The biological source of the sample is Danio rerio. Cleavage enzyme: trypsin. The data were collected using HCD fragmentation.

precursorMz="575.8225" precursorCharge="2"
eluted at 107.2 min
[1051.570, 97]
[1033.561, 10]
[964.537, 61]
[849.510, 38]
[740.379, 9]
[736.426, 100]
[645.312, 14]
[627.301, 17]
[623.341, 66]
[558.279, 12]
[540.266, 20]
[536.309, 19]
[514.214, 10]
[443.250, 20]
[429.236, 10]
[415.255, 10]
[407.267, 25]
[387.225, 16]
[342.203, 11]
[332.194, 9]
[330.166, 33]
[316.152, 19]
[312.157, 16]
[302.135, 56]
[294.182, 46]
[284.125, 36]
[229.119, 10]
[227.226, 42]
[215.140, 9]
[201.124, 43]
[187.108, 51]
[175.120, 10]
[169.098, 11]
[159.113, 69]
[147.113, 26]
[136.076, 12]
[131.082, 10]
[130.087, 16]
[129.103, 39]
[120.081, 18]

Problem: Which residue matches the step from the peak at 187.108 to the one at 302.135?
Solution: gap=115.027; residue=aspartate (D); residue mass=115.027

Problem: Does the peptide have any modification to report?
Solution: None to report.

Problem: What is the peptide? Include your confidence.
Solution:
  VSDILSEIFK	very strong

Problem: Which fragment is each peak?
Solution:
imm. F: 120.08
y1-H2O: 129.10
y1-NH3: 130.09
y1: 147.11
a2: 159.11
b2-H2O: 169.10
b2: 187.11
internal-LS: 201.12
internal-DI: 229.12
b3-H2O: 284.13
y2: 294.18
b3: 302.14
internal-LSE-H2O: 312.16
internal-SDI: 316.15
internal-LSE: 330.17
internal-DIL: 342.20
y3: 407.27
internal-SDIL: 429.24
internal-ILSE: 443.25
y4: 536.31
y5: 623.34
y6: 736.43
y7: 849.51
y8: 964.54
y9-H2O: 1033.56
y9: 1051.57

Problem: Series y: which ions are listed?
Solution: y1, y2, y3, y4, y5, y6, y7, y8 and y9.

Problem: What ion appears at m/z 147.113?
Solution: m/z 147.113, ion y1, the last residue (K), charge 1+.